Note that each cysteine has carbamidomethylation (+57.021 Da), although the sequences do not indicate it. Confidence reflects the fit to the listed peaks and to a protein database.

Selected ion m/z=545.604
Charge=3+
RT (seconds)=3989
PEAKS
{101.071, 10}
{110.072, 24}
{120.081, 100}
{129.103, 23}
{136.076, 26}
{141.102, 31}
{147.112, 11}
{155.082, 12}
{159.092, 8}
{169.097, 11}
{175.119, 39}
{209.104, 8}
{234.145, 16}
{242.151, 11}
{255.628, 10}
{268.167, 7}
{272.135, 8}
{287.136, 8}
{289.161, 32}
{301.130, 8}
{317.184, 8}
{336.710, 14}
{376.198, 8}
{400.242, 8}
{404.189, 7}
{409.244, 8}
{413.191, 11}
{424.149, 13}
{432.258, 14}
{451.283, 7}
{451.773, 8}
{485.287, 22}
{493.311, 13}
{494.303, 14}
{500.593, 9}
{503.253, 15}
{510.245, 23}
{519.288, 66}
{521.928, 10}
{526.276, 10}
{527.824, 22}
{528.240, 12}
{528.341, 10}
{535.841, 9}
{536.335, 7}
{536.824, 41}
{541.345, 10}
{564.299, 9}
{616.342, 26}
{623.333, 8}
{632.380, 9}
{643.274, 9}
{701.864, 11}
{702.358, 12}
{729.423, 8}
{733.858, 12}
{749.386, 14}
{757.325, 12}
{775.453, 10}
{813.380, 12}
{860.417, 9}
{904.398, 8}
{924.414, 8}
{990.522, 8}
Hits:
* APGFAHLQGLDFM(ox)SK (prob. 90%)
Modifications: oxidation on M13 | Calculated mass: 1633.7923 Da | Matched intensity: 35% | Backbone bonds with an ion: 6 of 14 | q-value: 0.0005 | Stretches of unproven order: G3-Q8, G9-L10, D11-M13
Labelled peaks:
120.081	imm(F)
141.102	a2
110.072	imm(H)
510.245	internal-PGFAH
129.103	y1-H2O
234.145	y2
749.386	y7-CH4SO
733.858	y13++
813.380	y7
413.191	internal-GFAH
169.097	b2
147.112	y1
101.071	imm(Q)
521.928	y14+++
643.274	y5
990.522	y9-CH4SO
317.184	y3-CH4SO
623.333	internal-PGFAHL
924.414	y8-NH3

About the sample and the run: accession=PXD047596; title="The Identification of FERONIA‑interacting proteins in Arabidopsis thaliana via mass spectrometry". organism=Arabidopsis thaliana. Digestion protease: trypsin. Fragment spectra were generated by HCD and measured on Q Exactive HF-X.